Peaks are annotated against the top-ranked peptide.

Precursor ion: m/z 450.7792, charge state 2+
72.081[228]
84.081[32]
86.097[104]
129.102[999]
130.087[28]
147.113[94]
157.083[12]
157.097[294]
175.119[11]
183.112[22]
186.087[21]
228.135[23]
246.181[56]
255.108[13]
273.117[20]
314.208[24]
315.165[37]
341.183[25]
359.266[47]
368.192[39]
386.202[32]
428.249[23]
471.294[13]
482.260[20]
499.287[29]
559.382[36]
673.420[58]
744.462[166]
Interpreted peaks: 72.081 [immonium V] | 84.081 [immonium K-NH3] | 86.097 [immonium L/I] | 129.102 [a2] | 130.087 [y1-NH3] | 147.113 [y1] | 157.097 [b2] | 186.087 [internal AN] | 228.135 [b3] | 246.181 [y2] | 255.108 [internal ANS-H2O] | 273.117 [internal ANS] | 314.208 [internal SLL] | 315.165 [internal NSL] | 359.266 [y3] | 386.202 [internal ANSL] | 428.249 [internal NSLL] | 559.382 [y5] | 673.420 [y6] | 744.462 [y7]
Likeliest peptide: GVANSLLVK (very strong, 99%)
Modifications: none
Mass error: -0.2 ppm
Matched intensity: 93%
Bond coverage: 6 of 8

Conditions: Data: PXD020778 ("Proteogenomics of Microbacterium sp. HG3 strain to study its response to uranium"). The sample under study is from Microbacterium sp. Sample details: strain: HG3. enzyme=trypsin. Instrument of acquisition: Q Exactive HF.